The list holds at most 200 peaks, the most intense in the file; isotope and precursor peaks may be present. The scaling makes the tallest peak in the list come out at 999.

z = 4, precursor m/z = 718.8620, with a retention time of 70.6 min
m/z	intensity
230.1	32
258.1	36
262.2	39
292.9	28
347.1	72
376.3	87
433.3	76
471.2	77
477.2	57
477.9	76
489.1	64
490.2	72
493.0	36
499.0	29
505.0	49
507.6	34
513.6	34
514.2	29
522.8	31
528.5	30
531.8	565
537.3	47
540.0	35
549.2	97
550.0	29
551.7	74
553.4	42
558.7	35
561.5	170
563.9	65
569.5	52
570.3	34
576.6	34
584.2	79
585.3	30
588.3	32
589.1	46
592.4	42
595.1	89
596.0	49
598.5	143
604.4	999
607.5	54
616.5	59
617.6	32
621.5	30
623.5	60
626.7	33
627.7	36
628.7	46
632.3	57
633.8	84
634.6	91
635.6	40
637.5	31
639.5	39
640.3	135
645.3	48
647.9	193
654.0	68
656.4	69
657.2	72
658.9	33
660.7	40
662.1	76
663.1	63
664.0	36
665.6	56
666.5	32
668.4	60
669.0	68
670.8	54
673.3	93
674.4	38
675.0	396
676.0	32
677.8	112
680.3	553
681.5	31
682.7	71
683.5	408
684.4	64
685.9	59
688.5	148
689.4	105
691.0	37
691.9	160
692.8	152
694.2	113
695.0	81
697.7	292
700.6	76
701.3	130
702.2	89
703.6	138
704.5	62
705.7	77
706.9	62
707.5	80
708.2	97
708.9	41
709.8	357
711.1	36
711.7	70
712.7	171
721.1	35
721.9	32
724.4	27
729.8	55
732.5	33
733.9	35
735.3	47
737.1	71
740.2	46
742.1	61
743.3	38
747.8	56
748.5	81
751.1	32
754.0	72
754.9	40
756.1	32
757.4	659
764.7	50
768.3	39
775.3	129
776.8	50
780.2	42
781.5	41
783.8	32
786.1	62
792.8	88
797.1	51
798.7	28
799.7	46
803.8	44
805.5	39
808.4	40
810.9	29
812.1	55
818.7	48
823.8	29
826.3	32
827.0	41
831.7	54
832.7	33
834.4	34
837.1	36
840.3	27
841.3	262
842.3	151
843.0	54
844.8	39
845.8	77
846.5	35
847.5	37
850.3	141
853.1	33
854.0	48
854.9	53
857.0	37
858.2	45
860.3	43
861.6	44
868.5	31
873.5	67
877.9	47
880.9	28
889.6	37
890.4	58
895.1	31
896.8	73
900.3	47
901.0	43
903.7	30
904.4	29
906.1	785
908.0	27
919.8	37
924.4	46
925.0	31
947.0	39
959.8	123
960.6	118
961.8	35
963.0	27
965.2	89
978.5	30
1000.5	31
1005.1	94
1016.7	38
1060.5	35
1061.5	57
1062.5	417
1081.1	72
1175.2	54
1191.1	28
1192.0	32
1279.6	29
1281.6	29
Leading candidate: [+229.1629]-AAVLQELATHLHPAEPDEGDSDATR
Probability correct: 0.99
Formula: C119[13C]4H195N34[15N]O44
Precursor error: -0.4 ppm
Bonds covered: 7 of 24
From protein: LRAT domain containing 1 (Lratd2, D3YXJ5)
Residues: 263-287
Taxon: Mus musculus
Precursor neutral mass: 2871.419 Da
Residues whose order the peaks leave open: A1-L7, A8-H12, P13-A14, E18-D20, S21-R25
Peak annotations:
* 604.4 = b15^3
* 906.1 = b15^2
* 757.4 = b12^2
* 680.3 = y13^2
* 1062.5 = y10
* 675.0 = b17^3
* 841.3 = b6 or b14^2
* 561.5 = b14^3
* 850.3 = y8
* 959.8 = y18^2
* 549.2 = y5
* 965.2 = y9
* 748.5 = b12-H2O^2 or y14^2

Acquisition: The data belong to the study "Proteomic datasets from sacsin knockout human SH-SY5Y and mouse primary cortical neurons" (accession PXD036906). This sample is of Mus musculus origin. The proteins underwent trypsin digestion. Frag. method: CID. Fragments were measured at unit resolution, so match them within 0.5 m/z.